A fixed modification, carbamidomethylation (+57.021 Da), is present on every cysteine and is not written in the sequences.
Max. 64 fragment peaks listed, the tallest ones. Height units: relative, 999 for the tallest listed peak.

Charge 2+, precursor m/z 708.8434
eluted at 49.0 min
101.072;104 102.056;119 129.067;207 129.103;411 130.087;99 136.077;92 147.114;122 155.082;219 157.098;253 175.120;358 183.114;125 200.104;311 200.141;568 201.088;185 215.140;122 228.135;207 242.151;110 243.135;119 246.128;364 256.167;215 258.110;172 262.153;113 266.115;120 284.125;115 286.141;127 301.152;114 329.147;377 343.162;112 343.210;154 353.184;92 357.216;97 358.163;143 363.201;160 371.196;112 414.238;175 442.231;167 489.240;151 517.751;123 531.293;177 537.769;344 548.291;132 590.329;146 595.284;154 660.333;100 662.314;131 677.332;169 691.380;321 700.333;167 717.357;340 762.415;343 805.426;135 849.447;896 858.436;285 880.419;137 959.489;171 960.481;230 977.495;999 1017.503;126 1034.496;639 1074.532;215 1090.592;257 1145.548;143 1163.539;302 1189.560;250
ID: NLDGPDKEIMER
Estimated probability: 0.99
Other contenders: none
Modifications: none
Mass error: +0.5 ppm
Bonds covered: 7 of 11
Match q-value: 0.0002
Protein match: V-type proton ATPase subunit (VMA6, A0A1D8PKX3)
Residues: 197-208
Neutral mass: 1415.672 Da
Order not fixed by the main ion series: N1-L2, P5-D6, I9-E11
Fragment ions: imm(E) at 102.056 | y1 at 175.120 | a2 at 200.141 | b2 at 228.135 | int(LDG) at 286.141 | b3 at 343.162 | y9++ at 537.769 | y4 at 548.291 | y10++ at 595.284 | y5 at 677.332 | parent-NH3++ at 700.333 | y6 at 805.426 | y8 at 1017.503 | y9 at 1074.532 | y10 at 1189.560

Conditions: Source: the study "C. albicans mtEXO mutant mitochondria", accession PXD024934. The specimen is from Candida albicans. The proteins underwent trypsin digestion. The peptide ions were fragmented by HCD; the mass spectrometer was LTQ Orbitrap Elite.